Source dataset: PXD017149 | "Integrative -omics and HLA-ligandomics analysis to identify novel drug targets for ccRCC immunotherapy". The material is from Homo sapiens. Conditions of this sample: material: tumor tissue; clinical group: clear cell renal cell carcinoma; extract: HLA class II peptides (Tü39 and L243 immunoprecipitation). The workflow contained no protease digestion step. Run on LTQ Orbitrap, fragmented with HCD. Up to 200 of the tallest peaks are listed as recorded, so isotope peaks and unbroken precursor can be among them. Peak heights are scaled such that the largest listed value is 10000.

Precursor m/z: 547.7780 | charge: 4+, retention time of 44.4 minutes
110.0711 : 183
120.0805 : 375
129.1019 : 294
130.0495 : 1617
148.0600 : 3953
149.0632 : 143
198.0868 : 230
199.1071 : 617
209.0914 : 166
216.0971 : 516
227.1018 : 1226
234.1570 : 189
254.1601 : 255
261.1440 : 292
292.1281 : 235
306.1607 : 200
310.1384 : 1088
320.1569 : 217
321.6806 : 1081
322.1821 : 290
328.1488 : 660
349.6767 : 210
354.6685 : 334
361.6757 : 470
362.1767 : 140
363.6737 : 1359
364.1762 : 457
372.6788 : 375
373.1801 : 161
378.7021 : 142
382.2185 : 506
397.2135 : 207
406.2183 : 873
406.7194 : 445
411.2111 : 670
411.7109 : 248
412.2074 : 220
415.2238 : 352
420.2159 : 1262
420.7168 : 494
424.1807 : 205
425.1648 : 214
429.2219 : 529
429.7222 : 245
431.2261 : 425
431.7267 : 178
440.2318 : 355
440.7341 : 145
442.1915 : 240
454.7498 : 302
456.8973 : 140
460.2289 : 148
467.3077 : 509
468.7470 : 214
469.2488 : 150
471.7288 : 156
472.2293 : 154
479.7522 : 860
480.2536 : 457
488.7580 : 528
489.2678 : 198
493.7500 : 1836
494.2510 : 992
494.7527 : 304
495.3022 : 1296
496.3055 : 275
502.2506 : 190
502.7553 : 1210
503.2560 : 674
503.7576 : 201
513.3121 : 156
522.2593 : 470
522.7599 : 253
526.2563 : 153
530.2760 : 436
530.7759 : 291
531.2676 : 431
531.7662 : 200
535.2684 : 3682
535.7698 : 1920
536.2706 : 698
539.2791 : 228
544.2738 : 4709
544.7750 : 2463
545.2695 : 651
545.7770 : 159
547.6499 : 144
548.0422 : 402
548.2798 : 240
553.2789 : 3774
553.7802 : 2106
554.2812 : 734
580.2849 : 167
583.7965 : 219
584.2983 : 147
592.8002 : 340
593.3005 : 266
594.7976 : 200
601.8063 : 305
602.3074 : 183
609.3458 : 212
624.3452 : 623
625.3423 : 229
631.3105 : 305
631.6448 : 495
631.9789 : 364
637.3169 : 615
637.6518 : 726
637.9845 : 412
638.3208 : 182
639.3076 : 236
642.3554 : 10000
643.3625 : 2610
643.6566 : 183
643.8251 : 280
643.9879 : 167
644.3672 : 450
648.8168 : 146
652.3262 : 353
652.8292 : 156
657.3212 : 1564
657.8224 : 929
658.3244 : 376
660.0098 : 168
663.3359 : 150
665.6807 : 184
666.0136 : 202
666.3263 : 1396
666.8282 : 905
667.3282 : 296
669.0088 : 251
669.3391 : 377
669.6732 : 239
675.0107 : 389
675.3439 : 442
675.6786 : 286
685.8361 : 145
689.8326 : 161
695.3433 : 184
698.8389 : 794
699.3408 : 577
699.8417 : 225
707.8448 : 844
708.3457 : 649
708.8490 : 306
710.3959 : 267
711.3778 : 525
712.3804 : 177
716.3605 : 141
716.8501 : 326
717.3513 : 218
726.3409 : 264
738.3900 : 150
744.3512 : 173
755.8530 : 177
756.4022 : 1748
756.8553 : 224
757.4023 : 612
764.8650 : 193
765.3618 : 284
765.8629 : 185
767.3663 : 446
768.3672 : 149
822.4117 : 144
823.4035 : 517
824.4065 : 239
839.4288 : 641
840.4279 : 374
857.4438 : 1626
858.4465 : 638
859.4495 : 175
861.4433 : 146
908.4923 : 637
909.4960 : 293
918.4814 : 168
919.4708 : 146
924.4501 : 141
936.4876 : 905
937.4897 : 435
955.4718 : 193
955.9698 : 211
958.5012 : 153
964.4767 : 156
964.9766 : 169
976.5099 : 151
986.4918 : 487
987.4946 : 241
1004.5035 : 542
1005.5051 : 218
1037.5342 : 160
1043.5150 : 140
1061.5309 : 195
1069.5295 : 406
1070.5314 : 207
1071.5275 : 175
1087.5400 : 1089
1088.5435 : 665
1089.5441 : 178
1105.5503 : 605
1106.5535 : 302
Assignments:
* 642.36 = y6
* 544.27 = b9-H2O++
* 148.06 = y1
* 553.28 = b9++
* 643.36 = y6 M+1
* 544.78 = b9-H2O++ M+1
* 553.78 = b9++ M+1
* 493.75 = y9++
* 756.40 = y7
* 857.44 = b7
* 130.05 = y1-H2O
* 657.32 = b5
* 666.33 = b11++
* 363.67 = b6-H2O++
* 495.30 = int(PRAGL)
* 420.22 = b7-H2O++
* 227.10 = b2
* 502.76 = b8++
* 1087.54 = b9-H2O
* 310.14 = int(TPE-H2O)
* 321.68 = y6++
* 494.25 = y9++ M+1
* 666.83 = b11++ M+1
* 707.84 = b12-H2O++
* 554.28 = b9++ M+2
* 503.26 = b8++ M+1
* 1088.54 = b9-H2O M+1
* 328.15 = int(TPE)
* 708.35 = b12-H2O++ M+1
* 839.43 = b7-H2O
* 858.45 = b7 M+1
* 624.35 = y6-H2O
* 199.11 = a2
* 757.40 = y7 M+1
* 1105.55 = b9
* 1004.50 = b8
* 429.22 = b7++
* 216.10 = int(TN)
* 382.22 = int(PRAG)
* 420.72 = b7-H2O++ M+1
* 986.49 = y9
* 364.18 = b6-H2O++ M+1
* 431.23 = int(HRH)
* 658.32 = b5 M+1
* 372.68 = b6++
* 120.08 = imm F
* 840.43 = b7-H2O M+1
* 592.80 = y11++
* 716.85 = b12++
* 708.85 = b12-H2O++ M+2
* 601.81 = b10++
* 494.75 = y9++ M+2
* 1106.55 = b9 M+1
* 667.33 = b11++ M+2
* 261.14 = y2
* 322.18 = y6++ M+1
* 765.36 = b13-NH3++
* 496.31 = int(PRAGL) M+1
* 593.30 = y11++ M+1
* 726.34 = b6-H2O
* 254.16 = int(PR)
* 429.72 = b7++ M+1
* 987.49 = y9 M+1
* 442.19 = int(PETN)
* 639.31 = b5-H2O
* 198.09 = int(TN-H2O)
* 583.80 = y11-H2O++
* 1005.51 = b8 M+1
* 717.35 = b12++ M+1
* 320.16 = b5-H2O++
* 955.97 = b17-H2O++ M+1
* 503.76 = b8++ M+2
* 764.87 = b13-H2O++
* 955.47 = b17-H2O++
* 502.25 = b4-H2O
* 765.86 = b13-NH3++ M+1
* 695.34 = int(PETNPR)
* 602.31 = b10++ M+1
* 110.07 = imm H
* 1089.54 = b9-H2O M+2
* 859.45 = b7 M+2
* 744.35 = b6
* 964.98 = b17++ M+1
* 209.09 = b2-H2O
* 373.18 = b6++ M+1
* 964.48 = b17++
* 976.51 = a8
* 738.39 = y7-H2O
* 469.25 = int(TNPR)
* 584.30 = y11-H2O++ M+1
* 149.06 = y1 M+1
* 378.70 = y7++
* 716.36 = a6
Proposed sequence: EPHRHSIFTPETNPRAGLE (confidence 0.98)
Elemental formula: C95H146N30O30; Theoretical neutral mass: 2187.0821 Da; Share of listed intensity explained: 66%; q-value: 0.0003; Stretches of unproven order: E1-P2, H3-H5, P14-G17